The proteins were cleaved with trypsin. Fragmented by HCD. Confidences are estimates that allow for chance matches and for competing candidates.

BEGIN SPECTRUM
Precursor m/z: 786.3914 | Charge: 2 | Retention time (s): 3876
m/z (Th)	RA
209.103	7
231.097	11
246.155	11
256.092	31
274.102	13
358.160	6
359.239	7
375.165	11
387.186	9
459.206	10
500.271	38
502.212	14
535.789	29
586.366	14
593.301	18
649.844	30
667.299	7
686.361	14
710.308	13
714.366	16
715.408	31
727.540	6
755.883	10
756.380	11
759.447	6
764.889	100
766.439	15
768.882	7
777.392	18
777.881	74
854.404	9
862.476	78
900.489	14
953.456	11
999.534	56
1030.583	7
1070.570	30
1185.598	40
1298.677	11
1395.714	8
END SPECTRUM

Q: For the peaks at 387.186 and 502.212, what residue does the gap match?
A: The residue matching the gap of 115.026 is aspartate (D), residue mass 115.027.

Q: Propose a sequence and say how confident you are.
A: [+43.0058]-TELDAHFENLLAR, probability 0.99

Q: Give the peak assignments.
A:
| m/z | ion |
|---|---|
| 862.476 | y7 |
| 777.881 | parent-NH3^2 |
| 999.534 | y8 |
| 1185.598 | y10 |
| 500.271 | y8^2 |
| 715.408 | y6 |
| 256.092 | b2-H2O |
| 649.844 | y11^2 |
| 1070.570 | y9 |
| 535.789 | y9^2 |
| 593.301 | y10^2 |
| 777.392 | parent-H2O^2 |
| 714.366 | y12^2 |
| 586.366 | y5 |
| 502.212 | b4 |
| 710.308 | b6 |
| 274.102 | b2 |
| 1298.677 | y11 |
| 246.155 | y2 |
| 387.186 | b3 |
| 359.239 | y3 |
| 209.103 | AH internal |
| 358.160 | ELD internal |

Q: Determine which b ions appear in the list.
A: b2, b3, b4 and b6.

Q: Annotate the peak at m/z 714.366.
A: The m/z 714.366 peak is y12^2, meaning the last 12 residues (ELDAHFENLLAR), charge 2+.